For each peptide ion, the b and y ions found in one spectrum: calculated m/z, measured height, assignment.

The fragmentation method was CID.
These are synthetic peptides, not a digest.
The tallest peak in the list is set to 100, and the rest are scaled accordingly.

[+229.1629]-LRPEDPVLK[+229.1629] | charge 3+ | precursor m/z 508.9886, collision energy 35
-----
685.481 58 [y4]
575.345 2 [b8++]
518.803 1 [b7++]
489.360 4 [y2]
469.269 1 [b6++]
420.742 100 [b5++]
376.276 4 [y1]
363.229 4 [b4++]
343.254 1 [b1]
-----

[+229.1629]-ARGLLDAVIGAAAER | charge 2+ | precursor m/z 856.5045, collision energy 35
-----
1537.890 100 [b14]
1411.802 8 [y14]
1408.847 15 [b13]
1337.810 22 [b12]
1266.773 15 [b11]
1255.700 95 [y13]
1198.679 10 [y12]
1195.736 18 [b10]
1138.715 32 [b9]
1085.595 22 [y11]
1025.630 40 [b8]
972.511 40 [y10]
926.562 35 [b7]
857.484 15 [y9]
786.447 18 [y8]
769.449 70 [b14++]
740.498 58 [b5]
706.404 22 [y14++]
704.927 27 [b13++]
687.378 22 [y7]
669.409 75 [b12++]
633.890 77 [b11++]
628.354 15 [y13++]
627.414 22 [b4]
599.843 25 [y12++]
598.372 73 [b10++]
574.294 22 [y6]
569.861 20 [b9++]
517.273 15 [y5]
514.330 10 [b3]
513.319 30 [b8++]
463.785 18 [b7++]
457.308 45 [b2]
446.236 15 [y4]
429.246 18 [y9++]
375.199 8 [y3]
344.193 2 [y7++]
301.207 18 [b1]
-----

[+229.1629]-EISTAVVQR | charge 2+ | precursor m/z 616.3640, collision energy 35
-----
1057.609 33 [b8]
929.551 55 [b7]
873.515 71 [y8]
830.482 100 [b6]
760.431 62 [y7]
731.414 65 [b5]
673.399 18 [y6]
660.377 15 [b4]
572.352 14 [y5]
559.329 16 [b3]
501.314 8 [y4]
472.297 30 [b2]
402.246 7 [y3]
359.213 59 [b1]
303.178 4 [y2]
286.679 1 [y5++]
251.161 2 [y4++]
175.119 6 [y1]
-----

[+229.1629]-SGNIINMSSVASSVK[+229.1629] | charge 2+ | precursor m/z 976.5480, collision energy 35
-----
1635.894 11 [y14]
1578.872 8 [y13]
1576.820 23 [b14]
1477.752 14 [b13]
1464.829 12 [y12]
1390.720 21 [b12]
1351.745 70 [y11]
1303.688 43 [b11]
1238.661 100 [y10]
1232.651 39 [b10]
1133.582 28 [b9]
1124.618 44 [y9]
1046.550 30 [b8]
993.578 56 [y8]
959.518 56 [b7]
906.546 39 [y7]
828.478 71 [b6]
819.514 27 [y6]
818.451 4 [y14++]
789.940 2 [y13++]
732.918 3 [y12++]
720.445 73 [y5]
714.435 73 [b5]
676.376 1 [y11++]
649.408 58 [y4]
619.834 2 [y10++]
601.351 82 [b4]
562.376 31 [y3]
488.267 62 [b3]
475.344 21 [y2]
376.276 63 [y1]
374.224 8 [b2]
317.202 6 [b1]
-----

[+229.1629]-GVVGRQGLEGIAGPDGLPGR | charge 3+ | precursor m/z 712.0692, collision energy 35
-----
1366.800 1 [b12]
1308.691 2 [y14]
1295.763 2 [b11]
1251.669 1 [y13]
1138.585 2 [y12]
1125.658 1 [b9]
1009.543 13 [y11]
996.615 1 [b8]
980.544 9 [b19++]
952.521 7 [y10]
924.508 5 [y19++]
903.507 25 [b17++]
874.974 2 [y18++]
846.965 18 [b16++]
839.437 15 [y9]
826.510 3 [b6]
825.440 2 [y17++]
818.454 100 [b15++]
796.929 2 [y16++]
768.400 13 [y8]
760.941 2 [b14++]
698.451 9 [b5]
683.904 23 [b12++]
654.849 1 [y14++]
648.385 23 [b11++]
614.326 2 [y6]
591.843 8 [b10++]
563.333 25 [b9++]
542.350 1 [b4]
499.299 94 [y5]
485.328 7 [b3]
442.277 2 [y4]
386.260 4 [b2]
356.193 2 [y7++]
349.729 5 [b5++]
329.193 7 [y3]
287.192 2 [b1]
-----

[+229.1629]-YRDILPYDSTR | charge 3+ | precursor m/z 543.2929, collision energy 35
-----
964.510 6 [y8]
890.530 6 [b5]
851.426 3 [y7]
777.446 2 [b4]
738.342 32 [y6]
727.380 6 [b10++]
676.856 10 [b9++]
664.362 2 [b3]
641.289 7 [y5]
633.340 100 [b8++]
575.827 6 [b7++]
494.295 5 [b6++]
478.226 5 [y4]
445.768 13 [b5++]
393.234 1 [b1]
389.226 8 [b4++]
369.674 8 [y6++]
363.199 32 [y3]
332.684 34 [b3++]
275.171 4 [b2++]
175.119 3 [y1]
-----

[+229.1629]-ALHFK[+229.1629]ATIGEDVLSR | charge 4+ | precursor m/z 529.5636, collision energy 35
-----
1060.563 5 [y10]
989.526 8 [y9]
888.479 26 [y8]
871.006 3 [b12++]
821.472 13 [b11++]
782.948 26 [y12++]
775.394 100 [y7]
763.958 8 [b10++]
718.373 18 [y6]
709.414 29 [y11++]
699.437 11 [b9++]
670.926 18 [b8++]
647.712 5 [b14+++]
618.701 8 [b13+++]
614.384 26 [b7++]
605.682 16 [y14+++]
589.330 34 [y5]
581.006 29 [b12+++]
563.860 8 [b6++]
551.350 24 [b3]
547.984 92 [b11+++]
509.641 58 [b10+++]
474.303 24 [y4]
466.627 39 [b9+++]
447.620 42 [b8+++]
444.743 5 [y8++]
414.291 18 [b2]
409.925 50 [b7+++]
376.243 74 [b6+++]
375.235 32 [y3]
352.564 61 [b5+++]
349.713 11 [b4++]
301.207 3 [b1]
276.179 24 [b3++]
262.151 16 [y2]
-----

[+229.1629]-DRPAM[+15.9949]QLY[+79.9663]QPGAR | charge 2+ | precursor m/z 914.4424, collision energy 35
-----
1653.766 5 [b12]
1582.729 4 [b11]
1483.688 20 [y12]
1428.654 13 [b9]
1327.586 23 [y11]
1300.596 8 [b8]
1230.534 10 [y10]
1159.497 7 [y9]
1057.566 7 [b7]
1012.461 4 [y8]
944.482 4 [b6]
884.403 80 [y7]
827.387 17 [b12++]
816.424 14 [b5]
791.868 7 [b11++]
771.319 12 [y6]
763.357 3 [b10++]
742.347 100 [y12++]
714.831 6 [b9++]
669.388 11 [b4]
615.771 1 [y10++]
598.351 2 [b3]
529.287 3 [b7++]
528.289 8 [y5]
501.298 29 [b2]
472.745 1 [b6++]
442.705 1 [y7++]
400.230 30 [y4]
345.197 42 [b1]
-----

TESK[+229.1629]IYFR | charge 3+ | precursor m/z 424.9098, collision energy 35
-----
598.335 10 [y4]
586.337 3 [y7++]
549.805 1 [b7++]
521.816 100 [y6++]
485.251 22 [y3]
478.300 7 [y5++]
476.271 2 [b6++]
394.739 17 [b5++]
338.197 14 [b4++]
322.187 5 [y2]
318.130 2 [b3]
231.098 16 [b2]
175.119 2 [y1]
-----

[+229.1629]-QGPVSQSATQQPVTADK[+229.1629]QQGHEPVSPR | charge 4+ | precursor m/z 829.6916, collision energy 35
-----
1341.696 4 [b11]
1245.649 3 [y21++]
1213.637 2 [b10]
1202.133 3 [y20++]
1166.614 9 [y19++]
1116.090 8 [y18++]
1085.579 5 [b9]
1052.061 14 [y17++]
988.032 100 [y16++]
986.521 4 [b24+++]
984.531 10 [b8]
967.839 1 [y25+++]
939.505 4 [y15++]
921.147 7 [b22+++]
913.494 5 [b7]
902.465 2 [y23+++]
889.971 6 [y14++]
878.448 5 [y8]
839.447 1 [y13++]
821.426 8 [y7]
803.929 2 [y12++]
801.757 4 [y20+++]
778.078 9 [y19+++]
746.415 6 [y11++]
744.396 2 [y18+++]
701.710 3 [y17+++]
698.403 6 [b5]
684.367 2 [y6]
659.023 20 [y16+++]
611.371 18 [b4]
593.650 2 [y14+++]
555.325 6 [y5]
497.946 4 [y11+++]
439.728 1 [y8++]
415.250 3 [b2]
359.204 1 [y3]
358.229 4 [b1]
-----

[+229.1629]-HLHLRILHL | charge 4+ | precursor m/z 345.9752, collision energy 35
-----
556.866 50 [b7++]
507.832 8 [y8++]
500.324 7 [b6++]
480.313 7 [b2]
451.290 25 [y7++]
443.782 3 [b5++]
417.266 100 [b8+++]
382.245 12 [y3]
371.580 14 [b7+++]
367.229 25 [b1]
365.732 1 [b4++]
338.891 21 [y8+++]
333.885 3 [b6+++]
326.219 1 [y5++]
309.190 7 [b3++]
301.196 12 [y7+++]
296.191 4 [b5+++]
269.161 3 [y2]
184.118 4 [b1++]
132.102 10 [y1]
-----

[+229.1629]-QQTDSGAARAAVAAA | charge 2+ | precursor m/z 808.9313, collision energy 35
-----
1259.634 13 [y14]
1131.575 12 [y13]
1030.528 8 [y12]
988.490 7 [b8]
917.453 13 [b7]
915.501 100 [y11]
846.415 6 [b6]
828.469 6 [y10]
789.394 4 [b5]
771.447 2 [y9]
764.407 51 [b14++]
728.889 37 [b13++]
702.362 86 [b4]
700.410 3 [y8]
693.370 32 [b12++]
643.836 9 [b11++]
630.321 2 [y14++]
629.373 2 [y7]
608.318 7 [b10++]
587.335 6 [b3]
572.799 10 [b9++]
486.287 11 [b2]
458.254 2 [y11++]
414.738 2 [y10++]
358.229 12 [b1]
-----